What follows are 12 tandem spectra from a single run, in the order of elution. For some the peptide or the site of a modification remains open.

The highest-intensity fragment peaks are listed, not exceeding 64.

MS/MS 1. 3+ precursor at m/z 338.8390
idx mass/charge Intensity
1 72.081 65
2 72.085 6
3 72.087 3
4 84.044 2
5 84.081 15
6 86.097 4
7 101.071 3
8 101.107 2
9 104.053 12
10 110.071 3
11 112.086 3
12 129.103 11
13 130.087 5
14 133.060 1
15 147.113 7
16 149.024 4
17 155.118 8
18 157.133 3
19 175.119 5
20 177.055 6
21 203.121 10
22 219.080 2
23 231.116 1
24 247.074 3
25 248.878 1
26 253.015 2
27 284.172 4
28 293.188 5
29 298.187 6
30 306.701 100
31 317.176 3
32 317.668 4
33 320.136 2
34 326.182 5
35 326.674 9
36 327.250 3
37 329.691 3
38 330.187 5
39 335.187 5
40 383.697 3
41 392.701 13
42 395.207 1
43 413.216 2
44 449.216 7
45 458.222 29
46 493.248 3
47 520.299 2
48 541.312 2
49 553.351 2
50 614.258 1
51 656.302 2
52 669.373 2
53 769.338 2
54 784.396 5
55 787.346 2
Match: VMDQKEHK [99%]
Calculated mass: 1013.4964 Da
What each peak is:
- immonium V, 72.081
- y7^2, 458.222
- immonium K-17, 84.081
- y6^2, 392.701
- immonium M, 104.053
- y1-18, 129.103
- a2, 203.121
- y5-17^2, 326.674
- y7-18^2, 449.216
- y1, 147.113
- y5^2, 335.187
- y1-17, 130.087
- y5-18^2, 326.182
- y6, 784.396
- y2, 284.172
- immonium H, 110.071
- y6-18^2, 383.697
- immonium Q, 101.071
- internal MD, 247.074
- immonium K, 101.107
- y3, 413.216
- y4, 541.312
- y5, 669.373
- internal MD-28, 219.080
- immonium E-18, 84.044
- b2, 231.116
- y3-18, 395.207

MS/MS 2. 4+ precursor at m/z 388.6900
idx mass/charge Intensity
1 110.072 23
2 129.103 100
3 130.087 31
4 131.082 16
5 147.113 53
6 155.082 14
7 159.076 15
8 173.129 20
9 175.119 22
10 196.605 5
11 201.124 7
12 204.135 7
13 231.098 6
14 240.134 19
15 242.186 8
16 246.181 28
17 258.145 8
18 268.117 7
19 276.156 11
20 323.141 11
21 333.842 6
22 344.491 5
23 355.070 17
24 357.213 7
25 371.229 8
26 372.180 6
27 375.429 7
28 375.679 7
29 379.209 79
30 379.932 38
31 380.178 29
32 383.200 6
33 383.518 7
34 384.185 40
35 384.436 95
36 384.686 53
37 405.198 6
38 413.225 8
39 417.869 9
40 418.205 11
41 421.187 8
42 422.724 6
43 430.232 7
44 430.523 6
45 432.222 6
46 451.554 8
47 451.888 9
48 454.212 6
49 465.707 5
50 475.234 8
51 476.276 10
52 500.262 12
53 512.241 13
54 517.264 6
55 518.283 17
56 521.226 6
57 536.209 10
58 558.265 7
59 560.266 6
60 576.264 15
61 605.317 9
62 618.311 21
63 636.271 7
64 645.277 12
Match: QATHDHEKETEVK [99%]
Calculated mass: 1550.7325 Da
What each peak is:
- y1-18, 129.103
- precursor-17^4, 384.436
- precursor-17^4 iso1, 384.686
- y1, 147.113
- precursor-18^4, 384.185
- y1-17, 130.087
- y2, 246.181
- immonium H, 110.072
- b11-17^2, 645.277
- y8^2, 500.262
- y10^3 iso1, 418.205
- y4, 476.276
- b5-17, 536.209
- y5, 605.317
- y11^3 iso1, 451.888
- y10^3, 417.869
- y11^3, 451.554
- b4-17, 421.187
- y12^3, 475.234
- b5-18^2, 268.117
- y3-18, 357.213
- y8^3, 333.842
- y9^3, 372.180
- y7-18^2, 422.724
- b8-17^2, 465.707

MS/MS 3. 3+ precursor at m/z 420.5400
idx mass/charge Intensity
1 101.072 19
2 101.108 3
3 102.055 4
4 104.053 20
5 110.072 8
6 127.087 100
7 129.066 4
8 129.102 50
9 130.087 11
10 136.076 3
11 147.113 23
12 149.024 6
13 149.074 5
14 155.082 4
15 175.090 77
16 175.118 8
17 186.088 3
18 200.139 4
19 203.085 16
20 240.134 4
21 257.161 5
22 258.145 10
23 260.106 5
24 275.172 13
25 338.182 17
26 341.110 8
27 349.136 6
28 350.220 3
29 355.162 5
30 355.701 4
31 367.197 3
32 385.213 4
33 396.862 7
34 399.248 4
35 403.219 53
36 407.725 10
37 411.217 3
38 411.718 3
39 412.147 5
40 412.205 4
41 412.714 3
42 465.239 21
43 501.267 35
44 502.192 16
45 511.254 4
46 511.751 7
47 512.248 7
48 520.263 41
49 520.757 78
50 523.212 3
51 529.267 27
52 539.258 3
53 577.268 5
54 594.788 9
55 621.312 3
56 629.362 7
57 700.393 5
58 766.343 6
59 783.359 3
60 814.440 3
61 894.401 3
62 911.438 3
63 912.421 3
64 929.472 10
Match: AMQN(deam)NAKPEQK [98%]
Calculated mass: 1258.5976 Da
What each peak is:
- y9-17^2, 520.757
- a2, 175.090
- y1-18, 129.102
- y9-18^2, 520.263
- y4, 501.267
- y9^2, 529.267
- y1, 147.113
- y8^2, 465.239
- immonium M, 104.053
- immonium Q, 101.072
- b2, 203.085
- y2, 275.172
- y1-17, 130.087
- y8, 929.472
- y7^2, 407.725
- y2-17, 258.145
- y10^2, 594.788
- y10^3, 396.862
- y5, 629.362
- y6, 700.393
- y2-18, 257.161
- internal MQ, 260.106
- internal PEQ, 355.162
- internal AK, 200.139
- immonium E, 102.055
- y7, 814.440
- internal NA, 186.088
- immonium K, 101.108

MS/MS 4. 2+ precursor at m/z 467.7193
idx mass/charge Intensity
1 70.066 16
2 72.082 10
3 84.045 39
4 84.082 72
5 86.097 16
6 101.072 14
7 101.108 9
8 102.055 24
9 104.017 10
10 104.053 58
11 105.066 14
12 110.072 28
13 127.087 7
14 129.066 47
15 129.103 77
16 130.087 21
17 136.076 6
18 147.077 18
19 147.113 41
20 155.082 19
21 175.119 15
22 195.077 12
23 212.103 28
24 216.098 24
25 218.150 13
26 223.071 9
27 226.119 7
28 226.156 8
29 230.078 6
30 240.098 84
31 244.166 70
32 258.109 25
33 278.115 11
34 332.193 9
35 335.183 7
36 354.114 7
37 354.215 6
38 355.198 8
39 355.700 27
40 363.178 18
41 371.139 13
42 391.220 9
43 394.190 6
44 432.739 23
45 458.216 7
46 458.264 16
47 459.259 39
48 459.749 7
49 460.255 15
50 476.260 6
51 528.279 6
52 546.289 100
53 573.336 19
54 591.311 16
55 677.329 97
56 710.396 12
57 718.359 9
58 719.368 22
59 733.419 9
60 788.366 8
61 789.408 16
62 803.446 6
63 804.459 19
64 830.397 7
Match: EQMSSQPK [99%]
Calculated mass: 933.4226 Da
What each peak is:
- y5, 546.289
- y6, 677.329
- b2-18, 240.098
- y1-18, 129.103
- immonium K-17, 84.082
- y2, 244.166
- immonium M, 104.053
- y1, 147.113
- immonium E-18, 84.045
- y4, 459.259
- b2, 258.109
- a1, 102.055
- internal SQ, 216.098
- y1-17, 130.087
- immonium P, 70.066
- immonium Q, 101.072
- b3-18, 371.139
- immonium K, 101.108
- y3-17, 355.198
- y2-18, 226.156
- y7-17, 788.366
- internal QP, 226.119
- y7-18^2, 394.190
- y5-18, 528.279
- y3-18, 354.215

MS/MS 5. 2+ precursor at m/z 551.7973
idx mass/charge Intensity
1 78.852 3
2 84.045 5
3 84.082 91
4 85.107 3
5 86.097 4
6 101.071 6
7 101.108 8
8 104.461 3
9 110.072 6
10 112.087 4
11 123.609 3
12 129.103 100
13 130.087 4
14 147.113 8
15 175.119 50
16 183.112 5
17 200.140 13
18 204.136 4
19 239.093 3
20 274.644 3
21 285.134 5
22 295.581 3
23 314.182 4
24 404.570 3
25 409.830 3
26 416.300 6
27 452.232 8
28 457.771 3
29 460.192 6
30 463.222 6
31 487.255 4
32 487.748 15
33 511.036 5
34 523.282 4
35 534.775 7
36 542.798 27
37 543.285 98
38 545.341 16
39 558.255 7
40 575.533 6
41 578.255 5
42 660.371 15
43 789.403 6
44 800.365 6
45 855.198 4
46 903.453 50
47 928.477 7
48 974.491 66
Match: KANEDELKR [99%]
Calculated mass: 1101.5778 Da
What each peak is:
- precursor-17^2, 543.285
- immonium K-17, 84.082
- y8, 974.491
- y1, 175.119
- y7, 903.453
- precursor-18^2, 542.798
- y4, 545.341
- y8^2, 487.748
- y5, 660.371
- b2, 200.140
- a1, 101.108
- y7^2, 452.232
- b5, 558.255
- b8, 928.477
- y6, 789.403
- y3, 416.300
- b2-17, 183.112
- immonium E-18, 84.045
- immonium L/I, 86.097
- immonium R-17, 112.087
- b3, 314.182

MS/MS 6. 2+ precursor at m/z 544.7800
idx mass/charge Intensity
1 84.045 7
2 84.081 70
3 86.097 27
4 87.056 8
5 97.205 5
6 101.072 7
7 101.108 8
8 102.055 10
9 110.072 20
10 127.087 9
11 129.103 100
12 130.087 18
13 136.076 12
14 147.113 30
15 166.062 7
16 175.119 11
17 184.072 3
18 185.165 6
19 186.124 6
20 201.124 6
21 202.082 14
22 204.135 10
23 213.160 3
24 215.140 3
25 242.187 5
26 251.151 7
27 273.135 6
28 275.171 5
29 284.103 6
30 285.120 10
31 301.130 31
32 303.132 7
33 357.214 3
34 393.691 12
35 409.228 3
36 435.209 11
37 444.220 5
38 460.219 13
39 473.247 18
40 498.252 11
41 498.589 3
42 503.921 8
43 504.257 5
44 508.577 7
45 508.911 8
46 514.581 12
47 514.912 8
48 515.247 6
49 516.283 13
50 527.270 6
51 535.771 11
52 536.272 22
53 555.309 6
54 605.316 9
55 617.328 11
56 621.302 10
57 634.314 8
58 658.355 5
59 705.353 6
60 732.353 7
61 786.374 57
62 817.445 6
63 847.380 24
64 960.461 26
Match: KLDDTPSGAGK [90%]
Calculated mass: 1087.5510 Da
What each peak is:
- y1-18, 129.103
- immonium K-17, 84.081
- y1, 147.113
- immonium L/I, 86.097
- y10, 960.461
- y9, 847.380
- precursor-17^2, 536.272
- y1-17, 130.087
- y6, 516.283
- precursor-18^2, 535.771
- y7, 617.328
- y2, 204.135
- a1, 101.108
- y8, 732.353
- y2-18, 186.124
- b2, 242.187
- y3, 275.171
- b3, 357.214

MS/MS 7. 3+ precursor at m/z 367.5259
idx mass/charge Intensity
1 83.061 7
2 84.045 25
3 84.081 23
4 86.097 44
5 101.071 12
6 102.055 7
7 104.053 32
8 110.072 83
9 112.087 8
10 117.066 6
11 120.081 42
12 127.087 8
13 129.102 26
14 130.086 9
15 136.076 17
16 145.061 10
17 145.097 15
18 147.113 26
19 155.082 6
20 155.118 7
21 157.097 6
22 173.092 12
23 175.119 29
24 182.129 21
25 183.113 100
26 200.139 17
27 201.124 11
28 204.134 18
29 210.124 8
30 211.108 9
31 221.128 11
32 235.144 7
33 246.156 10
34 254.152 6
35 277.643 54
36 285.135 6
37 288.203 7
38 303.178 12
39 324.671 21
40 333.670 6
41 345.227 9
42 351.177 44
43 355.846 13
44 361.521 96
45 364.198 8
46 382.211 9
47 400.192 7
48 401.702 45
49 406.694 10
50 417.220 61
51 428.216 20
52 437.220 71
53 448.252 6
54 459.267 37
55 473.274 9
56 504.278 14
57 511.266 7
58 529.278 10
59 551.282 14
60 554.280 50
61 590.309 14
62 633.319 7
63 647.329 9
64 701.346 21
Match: QVATFHNQR [99%]
Calculated mass: 1099.5523 Da
What each peak is:
- precursor-18^3, 361.521
- immonium H, 110.072
- y7^2, 437.220
- y3, 417.220
- y4^2, 277.643
- y4, 554.280
- y6^2, 401.702
- y5^2, 351.177
- immonium F, 120.081
- y1, 175.119
- immonium Q-17, 84.045
- y5, 701.346
- y7-18^2, 428.216
- a2, 200.139
- internal AT-28, 145.097
- a1, 101.071
- internal AT, 173.092
- y2, 303.178
- b5-18, 529.278
- b4-18, 382.211
- b2-17, 211.108
- immonium R-17, 112.087
- b2-18, 210.124
- y3-17, 400.192
- internal AT-18, 155.082
- internal FH, 285.135
- b6-18^2, 333.670

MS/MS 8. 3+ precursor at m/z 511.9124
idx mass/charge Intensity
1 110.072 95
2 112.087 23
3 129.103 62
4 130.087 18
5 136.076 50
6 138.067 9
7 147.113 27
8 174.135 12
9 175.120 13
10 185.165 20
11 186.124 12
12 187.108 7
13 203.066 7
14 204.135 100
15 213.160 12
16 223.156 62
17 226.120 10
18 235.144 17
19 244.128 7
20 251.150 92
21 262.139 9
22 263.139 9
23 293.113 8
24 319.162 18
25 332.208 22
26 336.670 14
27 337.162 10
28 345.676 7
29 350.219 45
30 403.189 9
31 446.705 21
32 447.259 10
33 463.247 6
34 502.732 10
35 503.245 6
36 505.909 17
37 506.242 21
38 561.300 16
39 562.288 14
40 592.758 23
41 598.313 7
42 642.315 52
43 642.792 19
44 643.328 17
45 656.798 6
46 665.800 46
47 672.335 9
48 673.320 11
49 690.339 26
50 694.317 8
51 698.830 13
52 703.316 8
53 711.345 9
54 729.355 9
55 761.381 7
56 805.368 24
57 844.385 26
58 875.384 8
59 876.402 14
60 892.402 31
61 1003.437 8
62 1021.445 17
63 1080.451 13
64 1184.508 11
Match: HLVYESDQN(deam)KDGK [60%] / HLVYESDQ(deam)NKDGK [35%]
These differ only in where the modification sits.
What each peak is, assuming the first:
- y2, 204.135
- immonium H, 110.072
- b2, 251.150
- y1-18, 129.103
- a2, 223.156
- immonium Y, 136.076
- b11^2, 665.800
- b3, 350.219
- y8, 892.402
- y1, 147.113
- y6, 690.339
- b7, 844.385
- y7, 805.368
- y10^2, 592.758
- b3-18, 332.208
- y8^2, 446.705
- precursor-18^3 iso1, 506.242
- internal LV-28, 185.165
- y1-17, 130.087
- y3, 319.162
- precursor-18^3, 505.909
- internal VY-28, 235.144
- y9, 1021.445
- y6-18^2, 336.670
- y5, 562.288
- y12^2, 698.830
- y2-18, 186.124
- internal LV, 213.160
- y10, 1184.508
- y6-17, 673.320
- y4, 447.259
- y6-17^2, 337.162
- b6, 729.355
- y6-18, 672.335
- internal VY, 263.139
- y7^2, 403.189
- b6-18, 711.345
- internal YE, 293.113
- y9-18, 1003.437
- b12^2, 694.317
- internal N(deam)K, 244.128
- internal SD, 203.066
- y6^2, 345.676
- y2-17, 187.108
- b11-18^2, 656.798

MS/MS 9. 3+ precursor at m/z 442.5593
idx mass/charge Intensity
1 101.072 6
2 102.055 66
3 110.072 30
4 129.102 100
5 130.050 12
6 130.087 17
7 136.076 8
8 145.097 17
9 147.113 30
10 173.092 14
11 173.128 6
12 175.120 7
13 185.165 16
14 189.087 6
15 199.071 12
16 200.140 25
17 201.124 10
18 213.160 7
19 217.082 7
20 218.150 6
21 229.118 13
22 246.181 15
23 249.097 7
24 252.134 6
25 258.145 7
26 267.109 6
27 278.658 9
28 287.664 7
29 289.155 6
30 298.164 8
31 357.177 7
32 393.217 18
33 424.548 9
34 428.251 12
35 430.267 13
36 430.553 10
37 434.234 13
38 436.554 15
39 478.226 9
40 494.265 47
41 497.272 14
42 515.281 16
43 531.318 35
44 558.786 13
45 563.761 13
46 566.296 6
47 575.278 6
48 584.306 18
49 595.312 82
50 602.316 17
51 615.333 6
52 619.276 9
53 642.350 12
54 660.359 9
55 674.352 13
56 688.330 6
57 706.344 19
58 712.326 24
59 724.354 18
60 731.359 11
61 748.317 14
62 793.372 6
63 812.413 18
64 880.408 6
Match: AKLDSSETTM(ox)VK [99%]
Calculated mass: 1324.6544 Da
What each peak is:
- y1-18, 129.102
- y5, 595.312
- immonium E, 102.055
- y4, 494.265
- y5-64, 531.318
- y1, 147.113
- b2, 200.140
- y6-18, 706.344
- b6-18, 584.306
- y3, 393.217
- y6, 724.354
- b6, 602.316
- y1-17, 130.087
- b5, 515.281
- y2, 246.181
- precursor-18^3, 436.554
- b5-18, 497.272
- internal LD, 229.118
- y4-64, 430.267
- b4, 428.251
- internal SE-18, 199.071
- b7, 731.359
- internal LD-28, 201.124
- y6-64, 660.359
- y5^2, 298.164
- b7-18^2, 357.177
- b5^2, 258.145
- internal SE, 217.082
- y8-18, 880.408
- internal SE-28, 189.087
- y5-18^2, 289.155
- y7-18, 793.372

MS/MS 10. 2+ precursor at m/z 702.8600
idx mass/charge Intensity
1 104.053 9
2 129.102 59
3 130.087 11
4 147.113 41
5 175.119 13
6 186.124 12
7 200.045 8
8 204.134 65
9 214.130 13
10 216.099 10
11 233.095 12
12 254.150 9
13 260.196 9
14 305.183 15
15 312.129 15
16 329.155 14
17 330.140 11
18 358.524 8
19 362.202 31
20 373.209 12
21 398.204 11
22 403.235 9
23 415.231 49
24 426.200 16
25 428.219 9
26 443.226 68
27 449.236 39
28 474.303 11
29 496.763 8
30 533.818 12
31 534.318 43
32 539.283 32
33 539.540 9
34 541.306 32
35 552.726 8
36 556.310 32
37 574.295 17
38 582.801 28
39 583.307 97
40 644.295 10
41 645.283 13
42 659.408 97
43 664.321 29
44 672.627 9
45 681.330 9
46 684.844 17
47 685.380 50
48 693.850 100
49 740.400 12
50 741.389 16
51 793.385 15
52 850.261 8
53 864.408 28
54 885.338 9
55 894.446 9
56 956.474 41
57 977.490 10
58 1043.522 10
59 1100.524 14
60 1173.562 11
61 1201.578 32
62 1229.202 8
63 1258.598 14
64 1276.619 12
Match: GRDVIAQ(deam)SQSGTGK [95%]
Calculated mass: 1403.7005 Da
What each peak is:
- precursor-18^2, 693.850
- y2, 204.134
- y1-18, 129.102
- y1, 147.113
- b9, 956.474
- y5, 449.236
- b5, 541.306
- b12, 1201.578
- y4, 362.202
- y7, 664.321
- y9, 864.408
- b7, 741.389
- b3-17, 312.129
- y3, 305.183
- b3, 329.155
- b11, 1100.524
- b13, 1258.598
- b2, 214.130
- y2-18, 186.124
- y1-17, 130.087
- y12-18, 1173.562
- y10, 977.490
- internal GTG, 216.099
- b10, 1043.522
- b4, 428.219

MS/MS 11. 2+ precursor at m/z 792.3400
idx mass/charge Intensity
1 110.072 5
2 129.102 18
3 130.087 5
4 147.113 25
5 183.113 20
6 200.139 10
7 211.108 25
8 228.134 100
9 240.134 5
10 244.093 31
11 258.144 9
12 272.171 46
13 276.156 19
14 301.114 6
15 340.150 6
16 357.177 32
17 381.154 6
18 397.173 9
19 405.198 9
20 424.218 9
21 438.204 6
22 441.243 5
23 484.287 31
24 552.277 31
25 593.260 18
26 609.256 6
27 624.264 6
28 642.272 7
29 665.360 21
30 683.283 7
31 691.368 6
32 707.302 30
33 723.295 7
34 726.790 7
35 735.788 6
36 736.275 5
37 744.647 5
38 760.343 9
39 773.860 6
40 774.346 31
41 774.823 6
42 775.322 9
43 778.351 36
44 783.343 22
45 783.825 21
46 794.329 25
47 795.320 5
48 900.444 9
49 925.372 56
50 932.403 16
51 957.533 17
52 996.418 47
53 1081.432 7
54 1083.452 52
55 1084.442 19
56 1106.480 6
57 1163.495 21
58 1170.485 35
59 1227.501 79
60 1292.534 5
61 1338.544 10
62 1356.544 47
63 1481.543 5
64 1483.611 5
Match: LNEGSSAM(ox)ANGMEEK [75%] / LNEGSSAMANGM(ox)EEK [25%]
These differ only in where the modification sits.
What each peak is, assuming the first:
- b2, 228.134
- y12, 1227.501
- y8, 925.372
- y10, 1083.452
- y13, 1356.544
- y9, 996.418
- y7, 778.351
- y11, 1170.485
- b3, 357.177
- internal NE, 244.093
- y6, 707.302
- b2-17, 211.108
- y1, 147.113
- precursor-18^2, 783.343
- y12-64, 1163.495
- precursor-17^2, 783.825
- y2, 276.156
- y5, 593.260
- y1-18, 129.102
- a2, 200.139
- y13-18, 1338.544
- y3, 405.198
- b4-17, 397.173
- precursor-64^2, 760.343
- y2-18, 258.144
- y14-18^2, 726.790
- b7-17, 642.272
- internal NEG, 301.114
- b3-17, 340.150
- y14^2, 735.788
- y11-64, 1106.480
- y1-17, 130.087

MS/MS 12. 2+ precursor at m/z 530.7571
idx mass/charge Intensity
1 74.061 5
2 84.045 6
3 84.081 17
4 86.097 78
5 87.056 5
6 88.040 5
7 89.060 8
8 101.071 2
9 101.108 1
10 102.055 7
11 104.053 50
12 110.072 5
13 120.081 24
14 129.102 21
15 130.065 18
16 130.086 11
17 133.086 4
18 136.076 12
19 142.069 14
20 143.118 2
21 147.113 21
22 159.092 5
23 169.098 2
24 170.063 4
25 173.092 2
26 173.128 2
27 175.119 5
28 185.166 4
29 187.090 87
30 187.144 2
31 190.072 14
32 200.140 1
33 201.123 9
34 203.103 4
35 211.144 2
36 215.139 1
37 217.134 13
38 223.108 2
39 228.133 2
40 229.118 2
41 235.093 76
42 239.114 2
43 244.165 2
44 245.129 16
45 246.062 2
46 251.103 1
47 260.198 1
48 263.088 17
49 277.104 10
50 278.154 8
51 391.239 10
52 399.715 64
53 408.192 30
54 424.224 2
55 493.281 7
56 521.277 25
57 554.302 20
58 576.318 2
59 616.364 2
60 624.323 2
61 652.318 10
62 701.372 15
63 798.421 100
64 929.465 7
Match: MMPFYLMK [99%]
Calculated mass: 1059.4956 Da
What each peak is:
- y6, 798.421
- immonium L/I, 86.097
- a2, 235.093
- y6^2, 399.715
- immonium M, 104.053
- internal PFY, 408.192
- internal PFYL, 521.277
- immonium F, 120.081
- y1, 147.113
- y1-18, 129.102
- y4, 554.302
- b2, 263.088
- immonium K-17, 84.081
- internal PF, 245.129
- y5, 701.372
- internal PF-28, 217.134
- immonium Y, 136.076
- y1-17, 130.086
- internal PFYLM, 652.318
- y3, 391.239
- y2, 278.154
- y7, 929.465
- internal FYL, 424.224
- immonium K, 101.108

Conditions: Sample origin: Homo sapiens. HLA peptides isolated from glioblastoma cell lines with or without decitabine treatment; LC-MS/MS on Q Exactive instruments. The fragments were produced by HCD.